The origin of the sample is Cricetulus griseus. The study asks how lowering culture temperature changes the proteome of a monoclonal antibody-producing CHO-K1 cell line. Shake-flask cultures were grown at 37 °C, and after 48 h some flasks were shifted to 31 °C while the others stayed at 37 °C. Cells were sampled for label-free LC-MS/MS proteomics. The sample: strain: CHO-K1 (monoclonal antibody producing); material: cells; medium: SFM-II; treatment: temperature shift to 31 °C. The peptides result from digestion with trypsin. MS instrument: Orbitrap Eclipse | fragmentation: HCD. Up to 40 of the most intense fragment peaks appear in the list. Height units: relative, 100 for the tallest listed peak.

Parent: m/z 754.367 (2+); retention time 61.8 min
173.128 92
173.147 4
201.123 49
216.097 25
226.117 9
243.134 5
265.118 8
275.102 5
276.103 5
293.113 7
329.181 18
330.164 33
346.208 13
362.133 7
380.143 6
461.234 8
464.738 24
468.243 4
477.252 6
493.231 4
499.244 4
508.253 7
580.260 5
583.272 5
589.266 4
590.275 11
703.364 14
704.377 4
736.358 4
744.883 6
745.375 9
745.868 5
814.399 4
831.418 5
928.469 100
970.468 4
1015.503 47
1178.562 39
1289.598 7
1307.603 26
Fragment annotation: 346.21: y4, 461.23: y5 +D, 590.28: y6 +E, 703.36: y7 +L, 831.42: y8 +Q, 928.47: y9 +P, 464.74: y9++, 1015.50: y10 +S, 508.25: y10++, 1178.56: y11 +Y, 1307.60: y12 +E, 201.12: b2 +SI, 330.16: b3 +E, 493.23: b4 +Y, 580.26: b5 +S, 329.18: y4-NH3, 814.40: y8-NH3, 499.24: y10-H2O++, 1289.60: y12-H2O, 173.13: a2, 226.12: int(PQ), 243.13: int(IE), 265.12: int(EY-CO), 275.10: int(EY-H2O), 293.11: int(EY), 362.13: int(EYS-H2O), 380.14: int(EYS), 468.24: int(PQLE), 583.27: int(PQLED)
Peptide: SIEYSPQLEDAGAK
Confidence: 99%
Modifications: none
Theoretical neutral mass: 1506.7202 Da
Explained intensity: 88%
Backbone bonds with an ion: 9 of 13
Source protein: Basement membrane-specific heparan sulfate proteoglycan core protein (Hspg2, A0A8C2N3A8)
Species: Cricetulus griseus
Measured neutral mass: 1506.719 Da
Residues whose order the peaks leave open: S1-I2, A11-K14